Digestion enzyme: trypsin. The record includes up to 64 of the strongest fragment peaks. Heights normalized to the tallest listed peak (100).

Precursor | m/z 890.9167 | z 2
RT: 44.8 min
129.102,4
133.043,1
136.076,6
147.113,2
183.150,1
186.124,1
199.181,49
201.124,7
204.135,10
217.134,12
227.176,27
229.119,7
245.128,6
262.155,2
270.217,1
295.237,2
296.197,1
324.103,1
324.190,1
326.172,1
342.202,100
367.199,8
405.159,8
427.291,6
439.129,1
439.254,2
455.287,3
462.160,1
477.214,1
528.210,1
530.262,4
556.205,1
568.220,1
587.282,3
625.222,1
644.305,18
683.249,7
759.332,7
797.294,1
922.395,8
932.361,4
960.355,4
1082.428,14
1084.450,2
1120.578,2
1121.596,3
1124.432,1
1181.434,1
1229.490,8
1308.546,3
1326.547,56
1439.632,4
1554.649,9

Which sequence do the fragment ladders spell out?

Precursor m/z = 890.9167, charge = 2+, neutral mass = 1779.819 Da.

Reading from the C-terminal end, the y series starts at water plus a proton (19.018):
y1 147.113: +128.095 = K
y2 204.135: +57.022 = G
y3 367.199: +163.064 = Y
y4 530.262: +163.063 = Y
y5 587.282: +57.020 = G
y6 644.305: +57.023 = G
y7 759.332: +115.027 = D
y8 922.395: +163.063 = Y
y9 1082.428: +160.033 = C(+57.02)
y10 1229.490: +147.062 = F
y11 1326.547: +97.057 = P
y12 1439.632: +113.085 = L/I
y13 1554.649: +115.017 = D
MH+ - last y ion: 226.18 = possibly L/I + L/I

Take a proton (1.007) as the start and read the b series from the N-terminus:
b2 227.176: +226.169 = possibly L/I + L/I
b3 342.202: +115.026 = D
b4 455.287: +113.085 = L/I

From these steps alone: <226.169>DLPFC[Carbamidomethyl]YDGGYYGK. Each L may be isoleucine.

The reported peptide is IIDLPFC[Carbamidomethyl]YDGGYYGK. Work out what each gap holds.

226.169 = II (calculated 226.168)
The whole peptide comes to 1779.818 Da, against 1779.819 measured.

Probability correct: 0.99
Explained peaks:
m/z 147.113: y1
m/z 204.135: y2
m/z 367.199: y3
m/z 530.262: y4
m/z 587.282: y5
m/z 644.305: y6
m/z 759.332: y7
m/z 922.395: y8
m/z 1082.428: y9
m/z 1229.490: y10
m/z 1326.547: y11
m/z 1439.632: y12
m/z 1554.649: y13
m/z 227.176: b2
m/z 342.202: b3
m/z 455.287: b4
m/z 129.102: y1-H2O
m/z 186.124: y2-H2O
m/z 1308.546: y11-H2O
m/z 324.190: b3-H2O
m/z 199.181: a2
m/z 427.291: a4
m/z 201.124: int(ID-CO)
m/z 217.134: int(PF-CO)
m/z 229.119: int(ID)
m/z 245.128: int(PF)
m/z 324.103: int(C[Carbamidomethyl]Y)
m/z 326.172: int(DLP)
m/z 405.159: int(PFC[Carbamidomethyl])
m/z 439.129: int(C[Carbamidomethyl]YD)
m/z 439.254: int(IDLP)
m/z 568.220: int(PFC[Carbamidomethyl]Y)
m/z 683.249: int(PFC[Carbamidomethyl]YD)
m/z 133.043: imm. C(cam)
m/z 136.076: imm. Y